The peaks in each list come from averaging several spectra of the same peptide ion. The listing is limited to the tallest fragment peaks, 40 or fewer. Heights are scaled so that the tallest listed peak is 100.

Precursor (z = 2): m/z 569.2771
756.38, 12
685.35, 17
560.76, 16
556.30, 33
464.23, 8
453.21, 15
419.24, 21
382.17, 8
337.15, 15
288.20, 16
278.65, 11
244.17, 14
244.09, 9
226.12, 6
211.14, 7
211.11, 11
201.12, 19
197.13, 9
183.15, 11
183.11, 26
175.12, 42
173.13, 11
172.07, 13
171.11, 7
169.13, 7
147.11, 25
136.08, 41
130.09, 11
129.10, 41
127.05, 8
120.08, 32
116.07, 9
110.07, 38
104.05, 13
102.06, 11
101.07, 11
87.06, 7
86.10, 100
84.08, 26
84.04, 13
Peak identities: 84.04 -> a1; 86.10 -> immonium L/I; 87.06 -> immonium N; 102.06 -> immonium E; 104.05 -> immonium M; 110.07 -> immonium H; 172.07 -> int(GN); 175.12 -> y1; 183.11 -> a2; 211.11 -> b2; 288.20 -> y2; 382.17 -> b4; 419.24 -> y3; 453.21 -> b5; 464.23 -> y8++; 556.30 -> y4; 560.76 -> precursor-NH3++; 685.35 -> y5; 756.38 -> y6
ID: E[Glu->pyro-Glu]VGNAEHMLR
Posterior probability: 0.99
Modified residues: cyclisation to pyroglutamate on E1
Theoretical neutral mass: 1136.5397 Da
Intensity explained: 56%
From protein: Large ribosomal subunit protein uL2 (rplB, P60422)
Protein's organism: Escherichia coli

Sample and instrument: Sample from Escherichia coli. Fragmentation | HCD.